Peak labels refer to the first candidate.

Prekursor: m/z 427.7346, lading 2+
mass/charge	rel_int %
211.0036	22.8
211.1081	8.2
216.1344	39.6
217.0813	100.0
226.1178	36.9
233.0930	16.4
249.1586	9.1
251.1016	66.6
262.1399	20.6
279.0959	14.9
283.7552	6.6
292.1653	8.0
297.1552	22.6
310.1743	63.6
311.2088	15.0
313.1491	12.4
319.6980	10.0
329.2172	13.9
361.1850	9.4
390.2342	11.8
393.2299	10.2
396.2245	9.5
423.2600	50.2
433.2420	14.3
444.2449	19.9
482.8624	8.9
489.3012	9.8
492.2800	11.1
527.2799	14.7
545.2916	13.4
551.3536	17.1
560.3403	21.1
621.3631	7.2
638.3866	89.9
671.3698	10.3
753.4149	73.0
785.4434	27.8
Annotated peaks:
310.1743: y2
423.2600: y3
551.3536: y4
638.3866: y5
319.6980: y5^2+
753.4149: y6
217.0813: b2
545.2916: b5
292.1653: y2-18
621.3631: y5-17
527.2799: b5-18
216.1344: int SK
311.2088: int SKL-18
329.2172: int SKL
444.2449: int DSKL
492.2800: int SKLY
Best hit: TDSKLYK [0.99]
Calculated mass: 853.4545 Da; Mass error: +0.1 ppm; Explained intensity: 60%; Cleavages seen: 5 of 6; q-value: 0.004; Peptide ends: one end was not made by the enzyme

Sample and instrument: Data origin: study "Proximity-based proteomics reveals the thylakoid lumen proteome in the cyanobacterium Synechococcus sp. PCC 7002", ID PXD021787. Organisms in this study: Synechococcus sp. and Picosynechococcus sp. PCC 7002. Sample details: strain: PCC 7002; material: cells; medium: A+ medium, 37 °C, continuous light; treatment: biotin-phenol 2.5 mM 30 min then H2O2 10 mM 1 min (APEX2 labelling); extract: streptavidin enrichment of biotinylated proteins, on-bead trypsin digest. enzyme=trypsin. Run on Q Exactive HF-X. Where isotope peaks gave a fragment's charge, it was converted to its singly charged m/z.